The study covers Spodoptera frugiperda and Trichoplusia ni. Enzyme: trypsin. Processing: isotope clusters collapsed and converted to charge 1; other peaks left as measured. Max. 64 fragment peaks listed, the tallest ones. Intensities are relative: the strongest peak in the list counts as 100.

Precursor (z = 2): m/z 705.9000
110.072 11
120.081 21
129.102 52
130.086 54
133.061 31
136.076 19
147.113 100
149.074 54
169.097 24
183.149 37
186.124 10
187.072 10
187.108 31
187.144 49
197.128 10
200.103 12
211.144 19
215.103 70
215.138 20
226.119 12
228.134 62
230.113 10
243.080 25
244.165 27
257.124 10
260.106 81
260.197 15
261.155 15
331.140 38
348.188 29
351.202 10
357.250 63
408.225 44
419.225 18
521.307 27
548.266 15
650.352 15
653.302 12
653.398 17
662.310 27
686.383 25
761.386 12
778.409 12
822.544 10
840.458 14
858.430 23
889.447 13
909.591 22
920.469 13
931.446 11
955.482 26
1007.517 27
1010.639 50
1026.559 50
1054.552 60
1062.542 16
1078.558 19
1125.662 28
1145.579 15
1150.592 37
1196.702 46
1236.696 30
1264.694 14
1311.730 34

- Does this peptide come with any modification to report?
  No, there is none to report.

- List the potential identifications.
  VDADTSLRPVPIK [0.99]

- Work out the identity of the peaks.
  y1-18 129.102; y1-17 130.086; y1 147.113; a2 187.108; b2 215.103; y2 260.197; y3 357.250; b8 858.430; y8 909.591; b9 955.482; y9 1010.639; a10 1026.559; b10 1054.552; y10 1125.662; y11 1196.702; a12 1236.696; b12 1264.694; y12 1311.730

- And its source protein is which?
  SFRICE_009596 (SFRICE_009596, A0A2H1VG43, Spodoptera frugiperda), residues 805 to 817 (not unique: other genes encoding it, 1).

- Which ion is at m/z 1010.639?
  What appears at m/z 1010.639 is y9, namely the last 9 residues (TSLRPVPIK), charge 1+.

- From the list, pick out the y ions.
  y1, y2, y3, y8, y9, y10, y11 and y12.

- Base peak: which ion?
  The identity of the m/z 147.113 peak is y1: the last residue (K), charge 1+.